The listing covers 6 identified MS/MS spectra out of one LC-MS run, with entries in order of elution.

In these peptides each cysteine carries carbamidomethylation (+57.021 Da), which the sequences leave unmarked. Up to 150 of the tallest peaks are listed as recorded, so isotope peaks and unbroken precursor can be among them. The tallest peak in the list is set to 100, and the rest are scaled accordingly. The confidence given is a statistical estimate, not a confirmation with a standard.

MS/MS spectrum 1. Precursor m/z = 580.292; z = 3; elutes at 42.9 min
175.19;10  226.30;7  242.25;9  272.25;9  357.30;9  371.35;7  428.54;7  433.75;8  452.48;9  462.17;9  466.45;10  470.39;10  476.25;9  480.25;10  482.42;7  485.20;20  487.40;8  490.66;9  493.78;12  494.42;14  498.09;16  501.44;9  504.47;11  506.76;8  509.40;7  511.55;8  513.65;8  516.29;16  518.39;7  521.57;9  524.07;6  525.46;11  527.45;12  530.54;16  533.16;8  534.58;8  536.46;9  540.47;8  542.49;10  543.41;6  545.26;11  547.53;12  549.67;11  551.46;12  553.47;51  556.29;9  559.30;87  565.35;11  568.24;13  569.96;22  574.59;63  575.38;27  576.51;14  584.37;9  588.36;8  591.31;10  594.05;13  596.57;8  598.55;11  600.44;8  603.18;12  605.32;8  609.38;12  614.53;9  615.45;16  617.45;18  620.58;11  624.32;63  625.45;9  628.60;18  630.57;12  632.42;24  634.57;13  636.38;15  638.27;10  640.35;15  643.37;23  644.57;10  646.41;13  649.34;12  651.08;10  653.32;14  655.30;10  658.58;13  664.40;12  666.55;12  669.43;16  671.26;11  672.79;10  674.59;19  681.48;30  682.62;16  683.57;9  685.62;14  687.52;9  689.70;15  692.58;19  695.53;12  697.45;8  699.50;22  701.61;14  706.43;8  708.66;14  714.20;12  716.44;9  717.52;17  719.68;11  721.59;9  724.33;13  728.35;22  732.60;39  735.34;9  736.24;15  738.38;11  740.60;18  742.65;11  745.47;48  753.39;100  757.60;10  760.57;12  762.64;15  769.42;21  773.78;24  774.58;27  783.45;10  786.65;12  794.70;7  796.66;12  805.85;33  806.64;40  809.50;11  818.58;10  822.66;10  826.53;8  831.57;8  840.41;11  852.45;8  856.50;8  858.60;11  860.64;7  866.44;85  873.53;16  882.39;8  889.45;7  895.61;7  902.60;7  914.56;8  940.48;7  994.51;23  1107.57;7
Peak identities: 175.19 (y1+ +R), 553.47 (y4+ +SMC), 624.32 (y5+ +A), 753.39 (y6+ +E), 866.44 (y7+ +I), 433.75 (y7++), 994.51 (y8+ +K), 1107.57 (y9+ +L), 732.60 (y12++ +VEQ), 805.85 (y13++ +M[Oxidation]), 632.42 (b5+), 745.47 (b6+ +L), 873.53 (b7+ +K), 594.05 (b10++ +IEA), 735.34 (y6-H2O+), 357.30 (b3-H2O+), 574.59 (parent-H2O+++), 625.45 (y5+ iso1)
Proposed peptide: KM[Oxidation]VEQLKIEASMCR
Certainty: near certain, 99%
Other possibilities: none in contention
Modifications: oxidation on M2
Backbone bonds with an ion: 9 of 13
Organism: Pogona vitticeps

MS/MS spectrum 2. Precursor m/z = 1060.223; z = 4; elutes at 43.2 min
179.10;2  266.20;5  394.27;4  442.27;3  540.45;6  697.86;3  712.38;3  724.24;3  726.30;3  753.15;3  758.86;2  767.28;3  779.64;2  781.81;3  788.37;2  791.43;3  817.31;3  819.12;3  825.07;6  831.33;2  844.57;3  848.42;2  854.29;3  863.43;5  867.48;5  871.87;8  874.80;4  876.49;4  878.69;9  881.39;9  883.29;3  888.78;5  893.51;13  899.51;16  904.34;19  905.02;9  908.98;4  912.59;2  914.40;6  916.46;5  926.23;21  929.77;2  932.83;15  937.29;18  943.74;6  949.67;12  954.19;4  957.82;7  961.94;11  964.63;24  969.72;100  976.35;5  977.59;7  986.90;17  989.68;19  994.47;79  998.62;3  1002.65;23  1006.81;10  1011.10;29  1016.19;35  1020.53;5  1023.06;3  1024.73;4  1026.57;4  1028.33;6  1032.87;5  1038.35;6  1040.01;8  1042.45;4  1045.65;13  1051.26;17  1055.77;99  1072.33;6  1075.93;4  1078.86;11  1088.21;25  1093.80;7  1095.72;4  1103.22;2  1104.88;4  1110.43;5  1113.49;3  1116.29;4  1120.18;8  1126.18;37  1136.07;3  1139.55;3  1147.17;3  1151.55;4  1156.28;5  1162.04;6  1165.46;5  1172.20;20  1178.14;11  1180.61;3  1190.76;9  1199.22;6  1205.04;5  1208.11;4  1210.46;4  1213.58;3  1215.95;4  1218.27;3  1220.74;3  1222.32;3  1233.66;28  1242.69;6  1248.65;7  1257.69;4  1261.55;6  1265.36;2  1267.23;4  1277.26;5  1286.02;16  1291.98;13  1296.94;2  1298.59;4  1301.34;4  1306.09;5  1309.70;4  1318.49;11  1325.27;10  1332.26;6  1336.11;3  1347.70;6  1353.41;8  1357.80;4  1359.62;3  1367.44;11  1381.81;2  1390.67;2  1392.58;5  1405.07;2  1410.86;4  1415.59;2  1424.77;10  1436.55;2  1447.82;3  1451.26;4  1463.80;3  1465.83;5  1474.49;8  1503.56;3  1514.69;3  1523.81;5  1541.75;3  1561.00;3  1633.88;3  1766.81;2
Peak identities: 179.10 (y1+ +C), 266.20 (y2+ +S), 726.30 (y6+), 863.43 (y7+ +H), 1261.55 (y11+), 1392.58 (y12+ +M), 1766.81 (y16+), 1190.76 (y21++), 1233.66 (b13+), 1172.20 (b23++), 949.67 (b28+++), 1088.21 (b32+++), 1126.18 (b33+++ +N), 1291.98 (b37+++), 1325.27 (b38+++ +V), 1051.26 (b21-H2O++), 1002.65 (y27+++ or b11-NH3+), 1055.77 (parent-H2O++++)
Proposed peptide: SRTASLTSAGSVDGSRPRACTHSESSEAMGQVNHTMEVSC
Certainty: near certain, 98%
Other possibilities: none in contention
Modifications: only the fixed ones
Backbone bonds with an ion: 12 of 39
Organism: Pogona vitticeps

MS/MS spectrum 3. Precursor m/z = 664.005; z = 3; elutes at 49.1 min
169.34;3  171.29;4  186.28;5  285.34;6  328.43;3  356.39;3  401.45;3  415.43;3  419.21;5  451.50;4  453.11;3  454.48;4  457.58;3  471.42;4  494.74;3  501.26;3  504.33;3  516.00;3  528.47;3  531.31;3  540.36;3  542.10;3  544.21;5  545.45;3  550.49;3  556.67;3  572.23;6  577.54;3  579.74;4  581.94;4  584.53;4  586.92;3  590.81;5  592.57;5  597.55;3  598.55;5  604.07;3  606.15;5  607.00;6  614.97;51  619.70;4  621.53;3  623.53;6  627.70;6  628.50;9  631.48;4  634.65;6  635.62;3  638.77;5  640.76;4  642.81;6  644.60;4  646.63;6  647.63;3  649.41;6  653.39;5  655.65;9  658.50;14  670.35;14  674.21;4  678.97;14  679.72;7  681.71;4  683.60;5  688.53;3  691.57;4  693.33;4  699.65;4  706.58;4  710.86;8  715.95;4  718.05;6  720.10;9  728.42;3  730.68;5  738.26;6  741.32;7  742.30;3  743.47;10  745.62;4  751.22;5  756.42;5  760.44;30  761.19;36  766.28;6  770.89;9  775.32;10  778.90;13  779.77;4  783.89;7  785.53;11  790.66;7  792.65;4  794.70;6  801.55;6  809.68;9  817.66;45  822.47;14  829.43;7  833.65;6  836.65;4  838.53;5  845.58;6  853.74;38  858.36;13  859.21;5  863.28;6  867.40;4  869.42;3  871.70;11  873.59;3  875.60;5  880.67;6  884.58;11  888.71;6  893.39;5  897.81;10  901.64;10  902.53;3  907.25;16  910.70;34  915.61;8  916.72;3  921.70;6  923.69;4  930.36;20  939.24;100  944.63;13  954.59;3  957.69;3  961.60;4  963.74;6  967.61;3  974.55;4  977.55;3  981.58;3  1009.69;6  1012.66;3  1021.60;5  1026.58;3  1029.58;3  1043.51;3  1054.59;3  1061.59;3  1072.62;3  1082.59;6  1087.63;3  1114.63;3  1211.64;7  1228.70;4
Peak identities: 658.50 (y5+), 901.64 (y7+ +QD), 1228.70 (y10+ +PTE), 614.97 (y10++), 678.97 (y11++ +Q), 760.44 (y12++ +Y), 817.66 (y13++ +D), 853.74 (y14++ +A), 910.70 (y15++ +N), 939.24 (y16++ +G), 858.36 (b15++), 884.58 (y7-NH3+), 770.89 (b14-H2O++), 670.35 (y11-NH3++ or y11-H2O++), 902.53 (y7+ iso1)
Proposed peptide: IGNADYQPTEQDILRTR
Certainty: near certain, 99%
Other possibilities: none in contention
Modifications: none
Backbone bonds with an ion: 10 of 16
Organism: Pogona vitticeps

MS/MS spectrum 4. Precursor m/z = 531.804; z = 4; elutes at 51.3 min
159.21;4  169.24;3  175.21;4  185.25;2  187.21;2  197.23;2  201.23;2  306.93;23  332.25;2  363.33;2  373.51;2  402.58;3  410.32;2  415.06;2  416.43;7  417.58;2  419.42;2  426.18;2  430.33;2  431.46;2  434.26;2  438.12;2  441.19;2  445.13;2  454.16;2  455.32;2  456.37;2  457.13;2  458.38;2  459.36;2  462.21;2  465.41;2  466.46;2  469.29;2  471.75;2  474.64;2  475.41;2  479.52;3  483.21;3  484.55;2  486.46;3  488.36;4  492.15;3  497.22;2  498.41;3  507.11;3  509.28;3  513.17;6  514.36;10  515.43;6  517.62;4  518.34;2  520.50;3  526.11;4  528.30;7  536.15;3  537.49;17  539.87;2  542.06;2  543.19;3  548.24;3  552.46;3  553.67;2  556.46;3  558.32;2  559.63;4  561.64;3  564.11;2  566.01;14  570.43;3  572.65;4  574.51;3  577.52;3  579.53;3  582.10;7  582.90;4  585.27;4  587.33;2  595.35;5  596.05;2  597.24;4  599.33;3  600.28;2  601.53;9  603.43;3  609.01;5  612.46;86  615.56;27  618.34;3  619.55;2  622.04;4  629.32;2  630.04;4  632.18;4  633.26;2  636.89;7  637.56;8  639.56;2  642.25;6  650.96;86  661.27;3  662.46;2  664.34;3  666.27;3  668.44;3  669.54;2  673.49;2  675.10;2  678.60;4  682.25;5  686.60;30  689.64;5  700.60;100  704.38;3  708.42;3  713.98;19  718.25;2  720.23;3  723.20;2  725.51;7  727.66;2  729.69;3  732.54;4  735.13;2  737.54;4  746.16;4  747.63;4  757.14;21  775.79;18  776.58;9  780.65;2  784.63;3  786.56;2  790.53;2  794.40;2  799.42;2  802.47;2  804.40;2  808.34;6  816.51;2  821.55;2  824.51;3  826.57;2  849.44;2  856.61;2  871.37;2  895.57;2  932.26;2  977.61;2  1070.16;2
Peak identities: 416.43 (y3+ +LQR), 612.46 (y5+ +PV), 306.93 (y5++), 725.51 (y6+ +I), 895.57 (y8+ +AV), 537.49 (b10++), 566.01 (b11++ +G), 615.56 (b12++ +V), 650.96 (b13++ +A), 700.60 (b14++ +V), 757.14 (b15++ +I), 417.58 (y3+ iso1)
Proposed peptide: TTRREGVSADGVAVIPVLQR
Certainty: near certain, 99%
Other possibilities: none in contention
Modifications: none
Backbone bonds with an ion: 7 of 19
Organism: Pogona vitticeps

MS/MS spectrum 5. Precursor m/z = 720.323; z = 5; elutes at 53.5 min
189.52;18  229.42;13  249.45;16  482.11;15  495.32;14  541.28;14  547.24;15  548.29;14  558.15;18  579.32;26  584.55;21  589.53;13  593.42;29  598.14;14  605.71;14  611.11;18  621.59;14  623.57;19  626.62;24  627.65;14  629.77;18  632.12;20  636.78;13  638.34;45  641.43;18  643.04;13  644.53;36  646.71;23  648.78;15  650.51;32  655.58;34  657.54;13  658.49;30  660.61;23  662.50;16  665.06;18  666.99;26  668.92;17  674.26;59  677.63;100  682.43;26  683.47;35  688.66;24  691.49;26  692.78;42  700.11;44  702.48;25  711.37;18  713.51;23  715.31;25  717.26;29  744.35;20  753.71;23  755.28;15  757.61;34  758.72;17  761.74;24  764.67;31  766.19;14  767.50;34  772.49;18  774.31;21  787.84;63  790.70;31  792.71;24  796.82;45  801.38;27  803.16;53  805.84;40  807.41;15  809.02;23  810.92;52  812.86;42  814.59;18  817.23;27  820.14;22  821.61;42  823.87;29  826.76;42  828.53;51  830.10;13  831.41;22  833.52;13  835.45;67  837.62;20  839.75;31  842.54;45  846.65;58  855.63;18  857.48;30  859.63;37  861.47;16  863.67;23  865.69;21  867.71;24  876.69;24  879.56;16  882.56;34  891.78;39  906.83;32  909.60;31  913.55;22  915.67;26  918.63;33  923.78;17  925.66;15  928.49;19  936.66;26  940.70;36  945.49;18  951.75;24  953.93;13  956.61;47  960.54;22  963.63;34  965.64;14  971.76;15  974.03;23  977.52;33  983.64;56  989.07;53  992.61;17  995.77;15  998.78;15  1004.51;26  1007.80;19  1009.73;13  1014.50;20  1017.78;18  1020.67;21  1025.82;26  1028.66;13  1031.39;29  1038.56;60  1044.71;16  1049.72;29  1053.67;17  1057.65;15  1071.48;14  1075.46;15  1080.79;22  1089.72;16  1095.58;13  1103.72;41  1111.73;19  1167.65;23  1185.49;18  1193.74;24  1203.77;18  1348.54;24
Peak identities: 650.51 (y6+), 495.32 (b4+), 1185.49 (b9+), 593.42 (b9++), 1348.54 (b10+ +Y), 891.78 (b14++), 956.61 (b15++ +E), 1103.72 (b17++ +YM), 1167.65 (b18++ +K), 940.70 (b23+++), 983.64 (b24+++ +E)
Proposed peptide: NNEHYECTHYPSHLEYMKAPDAMEKAVYLG
Certainty: near certain, 98%
Other possibilities: none in contention
Modifications: only the fixed ones
Backbone bonds with an ion: 9 of 29
Organism: Pogona vitticeps

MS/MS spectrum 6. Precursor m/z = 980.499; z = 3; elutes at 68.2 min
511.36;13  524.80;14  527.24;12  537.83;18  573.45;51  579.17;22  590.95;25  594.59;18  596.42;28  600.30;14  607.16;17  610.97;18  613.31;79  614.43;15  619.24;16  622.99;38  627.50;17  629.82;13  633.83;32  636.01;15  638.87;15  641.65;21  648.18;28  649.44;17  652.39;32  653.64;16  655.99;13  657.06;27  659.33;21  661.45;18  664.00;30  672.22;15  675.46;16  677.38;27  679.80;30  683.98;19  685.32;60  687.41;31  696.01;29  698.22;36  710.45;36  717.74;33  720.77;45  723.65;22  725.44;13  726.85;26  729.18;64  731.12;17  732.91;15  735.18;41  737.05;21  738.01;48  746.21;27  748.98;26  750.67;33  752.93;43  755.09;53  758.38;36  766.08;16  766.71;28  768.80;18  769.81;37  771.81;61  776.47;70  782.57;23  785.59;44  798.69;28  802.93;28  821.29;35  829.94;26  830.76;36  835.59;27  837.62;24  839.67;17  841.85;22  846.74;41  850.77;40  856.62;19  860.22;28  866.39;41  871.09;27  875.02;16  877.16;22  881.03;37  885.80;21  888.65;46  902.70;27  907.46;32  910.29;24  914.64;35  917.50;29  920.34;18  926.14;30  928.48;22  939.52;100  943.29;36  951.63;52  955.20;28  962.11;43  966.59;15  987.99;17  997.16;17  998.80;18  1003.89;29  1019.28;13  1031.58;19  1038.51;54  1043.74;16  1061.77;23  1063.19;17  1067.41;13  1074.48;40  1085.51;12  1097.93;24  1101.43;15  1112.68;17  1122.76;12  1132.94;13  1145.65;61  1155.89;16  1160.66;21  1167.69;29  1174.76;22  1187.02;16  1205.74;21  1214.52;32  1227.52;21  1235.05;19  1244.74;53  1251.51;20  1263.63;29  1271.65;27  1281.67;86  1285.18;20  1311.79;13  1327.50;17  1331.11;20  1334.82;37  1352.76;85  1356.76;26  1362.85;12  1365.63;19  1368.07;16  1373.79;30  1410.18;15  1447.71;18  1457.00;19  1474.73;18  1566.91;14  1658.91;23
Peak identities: 613.31 (y5+), 776.47 (y6+ +Y), 939.52 (y7+ +Y), 1038.51 (y8+ +V), 1167.69 (y9+ +E), 1281.67 (y10+ +N), 1352.76 (y11+ +A), 1566.91 (y13+ +TL), 527.24 (b4+), 685.32 (b6+ +GT), 782.57 (b7+ +P), 1074.48 (b9+ +YE), 537.83 (b9++), 1145.65 (b10+ +A), 573.45 (b10++), 1244.74 (b11+ +V), 622.99 (b11++), 1373.79 (b12+ +E), 687.41 (b12++), 1474.73 (b13+ +T), 738.01 (b13++), 1658.91 (b15+ +LA), 829.94 (b15++), 951.63 (b17++ +NE), 614.43 (y5+ iso1)
Proposed peptide: RELQGTPYEAVETLANEVYYPELVR
Certainty: near certain, 99%
Other possibilities: none in contention
Modifications: none
Backbone bonds with an ion: 15 of 24
Organism: Pogona vitticeps

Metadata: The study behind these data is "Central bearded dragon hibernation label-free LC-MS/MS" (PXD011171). Taxonomy: Pogona vitticeps. The digesting enzyme was trypsin. Which instrument? Orbitrap Fusion Lumos. Fragment tolerance: 0.5 m/z.